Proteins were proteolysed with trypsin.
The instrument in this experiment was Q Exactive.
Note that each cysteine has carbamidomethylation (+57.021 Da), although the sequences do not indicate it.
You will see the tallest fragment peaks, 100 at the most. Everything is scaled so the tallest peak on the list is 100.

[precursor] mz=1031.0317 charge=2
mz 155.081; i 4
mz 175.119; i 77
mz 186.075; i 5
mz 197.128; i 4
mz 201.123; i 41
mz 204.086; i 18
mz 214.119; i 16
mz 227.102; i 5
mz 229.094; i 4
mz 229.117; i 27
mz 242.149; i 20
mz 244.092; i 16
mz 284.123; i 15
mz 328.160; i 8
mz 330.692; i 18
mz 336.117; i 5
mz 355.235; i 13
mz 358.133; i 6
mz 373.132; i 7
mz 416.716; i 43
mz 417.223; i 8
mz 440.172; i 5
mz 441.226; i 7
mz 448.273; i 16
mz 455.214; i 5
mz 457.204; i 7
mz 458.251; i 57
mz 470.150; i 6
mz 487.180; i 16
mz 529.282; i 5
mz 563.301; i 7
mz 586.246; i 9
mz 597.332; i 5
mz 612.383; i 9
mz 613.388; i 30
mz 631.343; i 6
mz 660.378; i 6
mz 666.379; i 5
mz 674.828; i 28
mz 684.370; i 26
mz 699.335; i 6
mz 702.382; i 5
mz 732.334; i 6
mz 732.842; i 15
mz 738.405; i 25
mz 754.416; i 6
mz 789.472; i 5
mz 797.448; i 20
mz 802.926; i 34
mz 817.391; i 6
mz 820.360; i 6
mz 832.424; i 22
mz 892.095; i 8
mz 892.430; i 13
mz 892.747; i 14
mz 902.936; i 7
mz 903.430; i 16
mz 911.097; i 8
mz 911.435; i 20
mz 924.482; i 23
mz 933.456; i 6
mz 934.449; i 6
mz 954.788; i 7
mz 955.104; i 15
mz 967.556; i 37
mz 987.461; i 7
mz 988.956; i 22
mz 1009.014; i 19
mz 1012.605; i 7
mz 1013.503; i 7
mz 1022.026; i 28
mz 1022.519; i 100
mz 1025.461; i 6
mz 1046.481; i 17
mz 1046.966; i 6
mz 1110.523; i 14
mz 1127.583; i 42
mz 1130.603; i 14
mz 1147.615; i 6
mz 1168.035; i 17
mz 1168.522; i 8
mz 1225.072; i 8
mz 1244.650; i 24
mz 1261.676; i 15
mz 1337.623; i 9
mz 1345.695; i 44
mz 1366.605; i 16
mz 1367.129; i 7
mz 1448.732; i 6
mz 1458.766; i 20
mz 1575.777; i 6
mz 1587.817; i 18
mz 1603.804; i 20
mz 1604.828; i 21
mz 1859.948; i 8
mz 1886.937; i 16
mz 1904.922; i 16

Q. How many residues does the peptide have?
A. 17 amino acid residues.

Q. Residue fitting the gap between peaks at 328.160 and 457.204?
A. The difference is 129.044, which corresponds to glutamate (E), residue mass 129.043.

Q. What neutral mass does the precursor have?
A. By the relation M = (m/z − 1.00728) × 2, M is 2060.049 Da.

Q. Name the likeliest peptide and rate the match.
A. VNNEELTNYGLISRPWR (prob. 99%)

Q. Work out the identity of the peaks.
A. 175.119 y1+, 201.123 int(IS), 214.119 b2+, 229.094 int(NN), 244.092 int(NE), 328.160 b3+, 358.133 int(NNE), 373.132 int(NEE), 440.172 b4-NH3+, 441.226 y3-NH3+, 457.204 b4+, 458.251 y3+, 487.180 int(NNEE), 586.246 b5+, 597.332 y4-NH3+, 631.343 y10++, 699.335 b6+, 738.405 y12++, 797.448 y6-NH3+, 802.926 y13++, 924.482 y15++, 967.556 y8-NH3+, 1022.026 p-H2O++, 1022.519 p-NH3++, 1130.603 y9-NH3+, 1244.650 y10-NH3+, 1261.676 y10+, 1345.695 y11-NH3+, 1458.766 y12-NH3+, 1587.817 y13-NH3+, 1603.804 b14+, 1886.937 b16+

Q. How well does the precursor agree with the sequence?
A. The calculated m/z equals 1031.0292; accordingly, the error equals +2.4 ppm.

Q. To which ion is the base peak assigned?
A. Ion p-NH3++ is the peak at m/z 1022.519: the whole peptide after loss of ammonia.